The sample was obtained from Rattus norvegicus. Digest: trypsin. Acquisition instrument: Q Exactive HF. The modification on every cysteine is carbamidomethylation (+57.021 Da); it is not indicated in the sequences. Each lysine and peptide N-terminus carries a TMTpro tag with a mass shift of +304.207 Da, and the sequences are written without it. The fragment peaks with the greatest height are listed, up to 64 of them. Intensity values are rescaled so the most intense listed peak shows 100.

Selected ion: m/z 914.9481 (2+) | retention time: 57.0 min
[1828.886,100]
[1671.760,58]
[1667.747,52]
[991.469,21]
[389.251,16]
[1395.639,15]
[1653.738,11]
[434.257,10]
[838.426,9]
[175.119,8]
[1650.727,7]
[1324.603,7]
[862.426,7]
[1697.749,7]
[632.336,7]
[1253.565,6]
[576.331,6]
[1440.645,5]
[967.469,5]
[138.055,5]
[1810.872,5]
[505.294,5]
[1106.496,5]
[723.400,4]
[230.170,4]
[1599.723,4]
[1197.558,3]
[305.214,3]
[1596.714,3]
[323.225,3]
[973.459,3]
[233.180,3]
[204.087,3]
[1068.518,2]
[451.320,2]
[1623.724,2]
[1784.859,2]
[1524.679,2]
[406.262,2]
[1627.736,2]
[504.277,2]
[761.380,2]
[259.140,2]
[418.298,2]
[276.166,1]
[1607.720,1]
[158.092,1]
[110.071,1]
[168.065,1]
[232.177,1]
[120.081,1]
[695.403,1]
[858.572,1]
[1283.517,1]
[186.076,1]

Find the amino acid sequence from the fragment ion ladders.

The precursor at m/z 914.9481, charge 2+, has a neutral mass of 1827.882 Da.

y series read C-terminus first; origin at water plus a proton (19.018):
y1 175.119: +156.101 = R
y2 276.166: +101.047 = T
y3 389.251: +113.085 = L/I
y4 504.277: +115.026 = D
y5 632.336: +128.059 = Q
y6 761.380: +129.044 = E
y7 862.426: +101.046 = T
y8 991.469: +129.043 = E
y9 1106.496: +115.027 = D
y10 1253.565: +147.069 = F
y11 1324.603: +71.038 = A
y12 1395.639: +71.036 = A
From the last y ion up to MH+: 433.25 = E with the terminal +304.21

b series (read from the N-terminus; start 1.007, a proton):
b1 434.257: +433.250 = E with the terminal +304.21
b2 505.294: +71.037 = A
b3 576.331: +71.037 = A
b4 723.400: +147.069 = F
b5 838.426: +115.026 = D
b6 967.469: +129.043 = E
b7 1068.518: +101.049 = T
b8 1197.558: +129.040 = E
b10 1440.645: +243.087 = possibly D + Q, or E + N, or G + W
Last b -> MH+ - H2O (whole peptide): 370.23 = a gap that this step does not resolve

Assigned peptide EAAFDETEQDLTR, theoretical mass 1827.881 Da. The mass differences alone cannot distinguish L from I.

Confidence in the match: 99%
Ion assignments: {"120.081": "F immonium", "158.092": "y1-NH3", "175.119": "y1", "259.140": "y2-NH3", "276.166": "y2", "305.214": "tag ion", "389.251": "y3", "406.262": "a1", "434.257": "b1", "504.277": "y4", "505.294": "b2", "576.331": "b3", "632.336": "y5", "695.403": "a4", "723.400": "b4", "761.380": "y6", "838.426": "b5", "862.426": "y7", "967.469": "b6", "973.459": "y8-H2O", "991.469": "y8", "1068.518": "b7", "1106.496": "y9", "1197.558": "b8", "1253.565": "y10", "1324.603": "y11", "1395.639": "y12", "1440.645": "b10", "1828.886": "parent"}